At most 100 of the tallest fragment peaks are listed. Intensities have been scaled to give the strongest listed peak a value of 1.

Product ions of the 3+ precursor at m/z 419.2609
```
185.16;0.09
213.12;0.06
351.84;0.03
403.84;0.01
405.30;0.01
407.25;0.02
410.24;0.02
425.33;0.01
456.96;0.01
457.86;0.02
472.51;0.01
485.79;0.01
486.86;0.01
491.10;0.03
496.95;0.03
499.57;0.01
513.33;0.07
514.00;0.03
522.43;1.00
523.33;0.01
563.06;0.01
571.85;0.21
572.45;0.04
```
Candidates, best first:
1) LVEVLQKKGEI (99%)
Calculated monoisotopic mass: 1254.7547 Da
Mass error: +4.9 ppm
Matched intensity: 84%
From protein: Small ribosomal subunit protein uS17 (rpsQ, Q4AAE9)
Location: 85-95
Taxon: Mesomycoplasma hyopneumoniae
Measured neutral mass: 1254.761 Da
Interpreted peaks:
185.16,a(2)
213.12,b(2)
351.84,y(6)++
457.86,y(8)++
513.33,y(9)-H2O++
522.43,y(9)++
571.85,y(10)++

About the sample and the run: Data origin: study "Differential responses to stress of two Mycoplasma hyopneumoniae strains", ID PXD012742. Organisms in this study: Mesomycoplasma hyopneumoniae J and Mesomycoplasma hyopneumoniae 7448. Experimental condition: strain: 7448; treatment: control (no stress). Digest: trypsin. Mass spectrometer: LTQ Orbitrap Elite. Fragmentation method: CID. Fragments were measured at unit resolution, so match them within 0.5 m/z.